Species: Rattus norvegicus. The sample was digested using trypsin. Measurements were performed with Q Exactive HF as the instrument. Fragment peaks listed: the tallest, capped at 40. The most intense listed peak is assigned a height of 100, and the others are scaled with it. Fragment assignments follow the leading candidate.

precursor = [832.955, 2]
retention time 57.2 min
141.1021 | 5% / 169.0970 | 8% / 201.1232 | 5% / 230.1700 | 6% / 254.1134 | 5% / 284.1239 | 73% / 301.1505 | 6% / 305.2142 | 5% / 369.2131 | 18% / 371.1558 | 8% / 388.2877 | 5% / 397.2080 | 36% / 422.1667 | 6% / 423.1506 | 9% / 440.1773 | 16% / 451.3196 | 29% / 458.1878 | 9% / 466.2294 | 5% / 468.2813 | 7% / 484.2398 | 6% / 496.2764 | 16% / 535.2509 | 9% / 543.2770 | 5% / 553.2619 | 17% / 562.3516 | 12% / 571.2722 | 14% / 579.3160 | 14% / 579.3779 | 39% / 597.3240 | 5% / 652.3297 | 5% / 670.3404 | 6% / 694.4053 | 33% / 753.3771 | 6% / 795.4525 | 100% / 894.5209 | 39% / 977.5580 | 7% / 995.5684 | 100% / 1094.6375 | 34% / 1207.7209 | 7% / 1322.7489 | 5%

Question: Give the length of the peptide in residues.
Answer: 13 residues long.

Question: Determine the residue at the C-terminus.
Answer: Residue: lysine (K).

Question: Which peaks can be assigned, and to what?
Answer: 141.1021 -> int. PA-28; 169.0970 -> int. PA; 201.1232 -> int. VT; 254.1134 -> b3-18; 284.1239 -> int. PAD; 305.2142 -> whole tag; 371.1558 -> int. SPAD; 397.2080 -> int. PADL; 440.1773 -> b5-18; 451.3196 -> y1; 458.1878 -> b5; 496.2764 -> int. PADLV; 543.2770 -> a6; 553.2619 -> b6-18; 562.3516 -> y2-17; 571.2722 -> b6; 579.3779 -> y2; 597.3240 -> int. PADLVT; 652.3297 -> b7-18; 670.3404 -> b7; 694.4053 -> y3; 753.3771 -> b8-18; 795.4525 -> y4; 894.5209 -> y5; 977.5580 -> y6-18; 995.5684 -> y6; 1094.6375 -> y7; 1207.7209 -> y8; 1322.7489 -> y9

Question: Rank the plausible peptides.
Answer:
* SSPADLVTVTDQK(+304.21) (prob. 0.99)